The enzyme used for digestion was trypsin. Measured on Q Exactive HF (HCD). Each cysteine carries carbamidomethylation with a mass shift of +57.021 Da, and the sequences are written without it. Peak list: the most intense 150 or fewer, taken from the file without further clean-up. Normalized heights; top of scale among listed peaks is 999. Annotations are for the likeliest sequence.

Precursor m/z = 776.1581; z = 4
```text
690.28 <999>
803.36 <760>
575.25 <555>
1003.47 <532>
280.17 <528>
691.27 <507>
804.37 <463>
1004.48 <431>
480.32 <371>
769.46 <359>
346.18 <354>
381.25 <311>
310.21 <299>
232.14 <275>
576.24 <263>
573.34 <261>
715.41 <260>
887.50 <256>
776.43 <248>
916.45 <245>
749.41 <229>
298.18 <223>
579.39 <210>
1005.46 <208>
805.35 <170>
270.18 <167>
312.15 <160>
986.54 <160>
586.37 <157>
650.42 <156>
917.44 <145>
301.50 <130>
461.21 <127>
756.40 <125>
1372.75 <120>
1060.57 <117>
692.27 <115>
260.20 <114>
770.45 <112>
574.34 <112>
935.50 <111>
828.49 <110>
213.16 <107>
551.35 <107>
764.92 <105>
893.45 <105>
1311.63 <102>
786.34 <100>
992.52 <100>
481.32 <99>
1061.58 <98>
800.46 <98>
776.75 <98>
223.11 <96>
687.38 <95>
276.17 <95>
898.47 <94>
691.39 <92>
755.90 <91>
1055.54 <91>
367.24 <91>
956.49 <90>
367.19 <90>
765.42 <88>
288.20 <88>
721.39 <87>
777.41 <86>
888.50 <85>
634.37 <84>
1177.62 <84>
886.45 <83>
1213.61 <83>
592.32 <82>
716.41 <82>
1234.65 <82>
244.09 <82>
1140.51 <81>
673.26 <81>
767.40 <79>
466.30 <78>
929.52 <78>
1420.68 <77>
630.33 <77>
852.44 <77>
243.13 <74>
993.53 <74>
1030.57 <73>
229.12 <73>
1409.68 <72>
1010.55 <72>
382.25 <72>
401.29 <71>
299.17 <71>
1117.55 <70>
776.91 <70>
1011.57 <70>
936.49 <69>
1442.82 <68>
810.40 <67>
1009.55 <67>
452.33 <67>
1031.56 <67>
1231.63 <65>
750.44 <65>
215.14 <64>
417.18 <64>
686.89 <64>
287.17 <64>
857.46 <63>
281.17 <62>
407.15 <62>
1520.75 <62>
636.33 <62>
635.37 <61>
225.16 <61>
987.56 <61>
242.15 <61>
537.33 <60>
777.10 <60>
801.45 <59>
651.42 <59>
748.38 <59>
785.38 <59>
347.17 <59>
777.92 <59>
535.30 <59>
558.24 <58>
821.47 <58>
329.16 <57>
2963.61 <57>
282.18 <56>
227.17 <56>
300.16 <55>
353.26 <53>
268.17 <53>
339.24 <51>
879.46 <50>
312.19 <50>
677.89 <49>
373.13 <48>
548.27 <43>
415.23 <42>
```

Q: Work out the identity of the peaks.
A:
  232.14 y2 +GR
  346.18 y3 +N
  461.21 y4 +D
  575.25 y5 +N
  690.28 y6 +D
  803.36 y7 +L
  916.45 y8 +I
  1003.47 y9 +S
  1213.61 y11 +PI
  1311.63 y25++
  270.18 b3 +VGL
  367.24 b4 +P
  480.32 b5 +L
  579.39 b6 +V
  650.42 b7 +A
  764.92 b16++
  821.47 b17++ +L
  329.16 y3-NH3
  673.26 y6-NH3
  786.34 y7-NH3
  756.40 b16-NH3++
  936.49 b19-NH3++
  339.24 a4
  452.33 a5
  242.15 int AVA
  268.17 int GLP
  280.17 int SPI-H2O
  298.18 int SPI
  299.17 int NLA
  310.21 int PLV
  381.25 int GLPL
  551.35 int PLVAVA
  281.17 int SPI-H2O 13C
  382.25 int GLPL 13C
  481.32 b5 13C
  651.42 b7 13C
  804.37 y7 13C
  917.44 y8 13C
  1004.48 y9 13C

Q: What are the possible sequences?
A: VGLPLVAVATNLAHDGLCSPISILDNDNGR
Certainty: confident

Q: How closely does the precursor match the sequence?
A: Calculated m/z 776.1567 implies an error of +1.9 ppm.

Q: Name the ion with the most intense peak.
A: The m/z 690.28 peak is y6, meaning the last 6 residues (DNDNGR), charge 1+.

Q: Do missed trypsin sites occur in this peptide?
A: Zero.